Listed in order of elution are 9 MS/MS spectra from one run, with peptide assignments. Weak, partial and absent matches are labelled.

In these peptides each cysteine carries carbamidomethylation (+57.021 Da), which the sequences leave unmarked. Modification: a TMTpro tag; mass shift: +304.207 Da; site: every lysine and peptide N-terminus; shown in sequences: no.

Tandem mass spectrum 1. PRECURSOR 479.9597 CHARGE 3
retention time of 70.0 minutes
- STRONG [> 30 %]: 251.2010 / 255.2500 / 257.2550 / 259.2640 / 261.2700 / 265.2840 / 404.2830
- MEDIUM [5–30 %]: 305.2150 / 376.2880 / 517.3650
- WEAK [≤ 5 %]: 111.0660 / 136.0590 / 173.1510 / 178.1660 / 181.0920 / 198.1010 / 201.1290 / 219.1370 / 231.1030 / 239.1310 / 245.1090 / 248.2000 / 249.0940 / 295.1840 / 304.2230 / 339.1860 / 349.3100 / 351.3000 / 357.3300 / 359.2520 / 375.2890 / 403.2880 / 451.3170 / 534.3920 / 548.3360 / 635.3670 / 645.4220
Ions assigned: 451.3170 y1 | 635.3670 y3 | 404.2830 b1 | 517.3650 b2 | 645.4220 b3 | 376.2880 a1 | 305.2150 cleaved tag
Candidate peptides:
1) VIQSADS(-h2o)K (very weak, 20%)
2) VIQSAD(-h2o)SK (very weak, 15%)
3) none of these (moderate, 65%)
The doubt is over which residue is modified.

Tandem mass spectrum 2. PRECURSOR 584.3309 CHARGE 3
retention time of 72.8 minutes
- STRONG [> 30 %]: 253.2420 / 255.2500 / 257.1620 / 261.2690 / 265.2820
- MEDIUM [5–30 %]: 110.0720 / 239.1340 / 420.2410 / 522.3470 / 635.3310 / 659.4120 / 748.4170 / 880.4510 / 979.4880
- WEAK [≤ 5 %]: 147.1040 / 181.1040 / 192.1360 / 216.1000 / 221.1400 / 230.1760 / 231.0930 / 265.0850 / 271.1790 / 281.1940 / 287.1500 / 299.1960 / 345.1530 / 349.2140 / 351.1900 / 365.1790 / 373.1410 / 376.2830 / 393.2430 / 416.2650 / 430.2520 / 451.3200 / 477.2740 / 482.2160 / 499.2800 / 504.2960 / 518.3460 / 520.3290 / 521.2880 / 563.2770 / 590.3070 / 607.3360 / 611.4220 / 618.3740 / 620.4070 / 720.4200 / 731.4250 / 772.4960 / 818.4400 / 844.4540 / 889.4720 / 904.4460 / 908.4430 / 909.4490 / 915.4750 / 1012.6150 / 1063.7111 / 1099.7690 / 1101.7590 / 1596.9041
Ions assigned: 451.3200 y1 | 522.3470 y2 | 659.4120 y3 | 772.4960 y4 | 420.2410 b1 | 521.2880 b2 | 635.3310 b3 | 748.4170 b4 | 908.4430 b5 | 979.4880 b6 | 607.3360 a3 | 720.4200 a4 | 880.4510 a5 | 110.0720 immonium H
Candidate peptides:
1) DTNLCAIHAK (moderate, 70%)
2) DTNLCALHAK (very weak, 25%)
These differ only by I and L, which have the same mass.

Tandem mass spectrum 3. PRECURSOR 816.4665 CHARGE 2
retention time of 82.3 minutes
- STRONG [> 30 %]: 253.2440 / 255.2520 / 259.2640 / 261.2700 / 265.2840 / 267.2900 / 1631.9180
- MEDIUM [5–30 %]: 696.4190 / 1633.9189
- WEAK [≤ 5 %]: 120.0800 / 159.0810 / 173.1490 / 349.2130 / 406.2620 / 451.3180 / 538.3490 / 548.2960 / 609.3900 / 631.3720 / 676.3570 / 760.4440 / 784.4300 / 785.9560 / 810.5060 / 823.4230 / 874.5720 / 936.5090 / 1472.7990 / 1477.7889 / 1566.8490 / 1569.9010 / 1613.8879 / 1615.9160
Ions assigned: 451.3180 y1 | 538.3490 y2 | 609.3900 y3 | 696.4190 y4 | 548.2960 b2 | 676.3570 b3 | 823.4230 b4 | 936.5090 b5 | 1631.9180 p | 120.0800 immonium F
Candidate peptides:
1) NEQFISASK (strong, 90%)

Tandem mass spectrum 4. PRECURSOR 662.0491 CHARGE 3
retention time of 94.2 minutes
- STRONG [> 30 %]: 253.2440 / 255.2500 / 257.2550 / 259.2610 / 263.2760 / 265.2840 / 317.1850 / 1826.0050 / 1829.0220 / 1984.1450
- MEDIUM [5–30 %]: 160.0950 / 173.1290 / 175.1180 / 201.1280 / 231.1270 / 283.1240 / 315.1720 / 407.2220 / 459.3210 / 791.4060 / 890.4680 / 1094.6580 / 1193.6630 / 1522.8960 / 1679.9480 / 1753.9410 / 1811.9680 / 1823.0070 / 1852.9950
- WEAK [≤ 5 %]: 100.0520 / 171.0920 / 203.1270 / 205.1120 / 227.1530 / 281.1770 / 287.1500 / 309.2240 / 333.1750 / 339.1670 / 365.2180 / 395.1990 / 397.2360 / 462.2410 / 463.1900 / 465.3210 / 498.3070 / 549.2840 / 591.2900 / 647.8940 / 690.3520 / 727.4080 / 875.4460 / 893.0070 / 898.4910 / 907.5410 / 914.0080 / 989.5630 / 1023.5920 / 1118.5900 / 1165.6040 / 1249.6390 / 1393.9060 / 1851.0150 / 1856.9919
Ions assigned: 175.1180 y1 | 462.2410 y3 | 591.2900 y4 | 690.3520 y5 | 791.4060 y6 | 890.4680 y7 | 1118.5900 y9 | 498.3070 b3++ | 1094.6580 b4 | 647.8940 b6++ | 1522.8960 b8
Candidate peptides:
1) KEEVVTVETWR (strong, 90%)

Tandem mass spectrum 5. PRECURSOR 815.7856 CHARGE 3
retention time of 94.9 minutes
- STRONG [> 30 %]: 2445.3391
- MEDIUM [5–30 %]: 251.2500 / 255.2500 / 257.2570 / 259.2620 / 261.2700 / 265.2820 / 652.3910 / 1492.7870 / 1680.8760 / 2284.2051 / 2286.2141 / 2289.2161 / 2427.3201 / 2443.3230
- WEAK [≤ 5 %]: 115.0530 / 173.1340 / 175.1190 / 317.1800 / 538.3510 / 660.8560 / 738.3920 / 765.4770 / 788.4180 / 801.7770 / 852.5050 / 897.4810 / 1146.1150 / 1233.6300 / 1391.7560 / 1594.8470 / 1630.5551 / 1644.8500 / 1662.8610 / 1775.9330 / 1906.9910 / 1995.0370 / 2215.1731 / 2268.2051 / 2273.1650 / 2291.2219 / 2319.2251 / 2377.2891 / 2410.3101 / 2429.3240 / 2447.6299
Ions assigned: 538.3510 y2 | 652.3910 y3 | 765.4770 y4 | 852.5050 y5 | 660.8560 b9++ | 1391.7560 b10 | 1492.7870 b11 | 1680.8760 b13 | 897.4810 b14++ | 1995.0370 b16 | 738.3920 b11-NH3++ | 788.4180 b12-H2O++ | 1662.8610 b13-H2O | 1775.9330 b14-H2O | 2445.3391 p
Candidate peptides:
1) SDRETLLNSATTSLNSK (strong, 90%)

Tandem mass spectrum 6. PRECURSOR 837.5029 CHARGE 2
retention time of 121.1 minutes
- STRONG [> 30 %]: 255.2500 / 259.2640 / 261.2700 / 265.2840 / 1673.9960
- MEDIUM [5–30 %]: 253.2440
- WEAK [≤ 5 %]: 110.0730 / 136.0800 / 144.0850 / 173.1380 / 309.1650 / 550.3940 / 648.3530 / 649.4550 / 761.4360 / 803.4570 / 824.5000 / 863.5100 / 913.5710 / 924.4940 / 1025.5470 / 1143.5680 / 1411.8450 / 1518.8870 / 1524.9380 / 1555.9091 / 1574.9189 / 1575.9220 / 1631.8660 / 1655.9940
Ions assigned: 550.3940 y2 | 649.4550 y3 | 913.5710 y5 | 648.3530 b3 | 761.4360 b4 | 924.4940 b5 | 1025.5470 b6 | 1673.9960 p
Candidate peptides:
1) EVDIYTVKV (strong, 85%)
2) none of these (very weak, 15%)

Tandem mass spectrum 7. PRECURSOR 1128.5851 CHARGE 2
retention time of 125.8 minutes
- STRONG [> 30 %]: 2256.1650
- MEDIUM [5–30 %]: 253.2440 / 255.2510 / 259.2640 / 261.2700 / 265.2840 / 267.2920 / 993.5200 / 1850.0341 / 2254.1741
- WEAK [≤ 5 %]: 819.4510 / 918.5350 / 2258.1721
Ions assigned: 993.5200 y6 | 819.4510 b6 | 918.5350 b7 | 1850.0341 b13 | 2256.1650 p
Candidate peptides:
1) SGDAAIVDMVPGKPMC (strong, 90%)

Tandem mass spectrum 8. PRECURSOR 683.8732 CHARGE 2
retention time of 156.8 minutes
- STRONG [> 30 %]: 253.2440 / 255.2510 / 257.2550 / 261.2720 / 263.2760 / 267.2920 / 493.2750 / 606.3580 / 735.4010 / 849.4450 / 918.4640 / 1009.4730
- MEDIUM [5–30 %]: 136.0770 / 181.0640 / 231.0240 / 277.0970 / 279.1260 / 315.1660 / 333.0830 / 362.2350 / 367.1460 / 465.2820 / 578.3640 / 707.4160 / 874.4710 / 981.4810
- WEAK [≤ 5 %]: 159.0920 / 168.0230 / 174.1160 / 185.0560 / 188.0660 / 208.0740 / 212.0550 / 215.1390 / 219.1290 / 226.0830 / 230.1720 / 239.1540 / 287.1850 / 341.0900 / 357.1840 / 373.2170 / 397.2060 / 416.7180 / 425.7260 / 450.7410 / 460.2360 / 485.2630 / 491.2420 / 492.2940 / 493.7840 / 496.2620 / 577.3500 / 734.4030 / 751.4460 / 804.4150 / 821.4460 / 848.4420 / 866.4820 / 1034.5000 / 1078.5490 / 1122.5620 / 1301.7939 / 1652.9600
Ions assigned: 874.4710 y7 | 362.2350 b1 | 493.2750 b2 | 606.3580 b3 | 735.4010 b4 | 849.4450 b5 | 1009.4730 b6 | 1122.5620 b7 | 465.2820 a2 | 578.3640 a3 | 821.4460 a5 | 981.4810 a6
Candidate peptides:
1) GMLENCLLL (very strong, 99%)

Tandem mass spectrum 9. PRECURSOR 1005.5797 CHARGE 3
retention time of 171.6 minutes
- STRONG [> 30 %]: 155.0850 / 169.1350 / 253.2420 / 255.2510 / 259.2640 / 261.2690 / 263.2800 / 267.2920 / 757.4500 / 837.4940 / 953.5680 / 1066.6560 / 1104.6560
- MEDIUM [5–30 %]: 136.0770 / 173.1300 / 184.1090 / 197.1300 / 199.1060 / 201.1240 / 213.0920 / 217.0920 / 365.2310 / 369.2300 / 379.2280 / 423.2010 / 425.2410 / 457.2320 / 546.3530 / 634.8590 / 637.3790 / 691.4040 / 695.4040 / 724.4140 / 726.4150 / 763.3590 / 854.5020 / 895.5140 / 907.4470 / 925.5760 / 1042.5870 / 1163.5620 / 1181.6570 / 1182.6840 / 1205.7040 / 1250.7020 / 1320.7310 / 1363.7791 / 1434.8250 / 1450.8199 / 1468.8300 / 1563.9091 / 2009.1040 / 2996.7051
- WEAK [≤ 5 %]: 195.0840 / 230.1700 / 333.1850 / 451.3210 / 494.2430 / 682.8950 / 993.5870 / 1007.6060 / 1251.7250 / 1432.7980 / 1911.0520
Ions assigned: 451.3210 y1 | 637.3790 y3 | 724.4140 y4 | 837.4940 y5 | 1007.6060 y7 | 1104.6560 y8 | 1205.7040 y9 | 1320.7310 y10 | 546.3530 b2 | 757.4500 b4 | 854.5020 b5 | 953.5680 b6 | 1066.6560 b7 | 1468.8300 b11 | 1250.7020 b9-H2O | 1363.7791 b10-H2O | 1450.8199 b11-H2O | 1563.9091 b12-H2O | 925.5760 a6 | 169.1350 int PV-CO | 173.1300 int SI-CO | 197.1300 int PV | 199.1060 int TP | 201.1240 int SI | 425.2410 int PVLD
Candidate peptides:
1) QLPNPVLDSISIIDTPGILSGEK (very strong, 99%)

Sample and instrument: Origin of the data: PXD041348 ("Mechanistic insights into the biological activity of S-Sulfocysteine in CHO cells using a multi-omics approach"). The biological material was derived from Cricetulus griseus. Experimental condition: run type: fraction series; strain: CHO-K1 GS; material: cells; extract: tryptic peptides, high pH reversed-phase fraction; fraction: fraction 3. Protease: trypsin. Instrument = timsTOF Pro.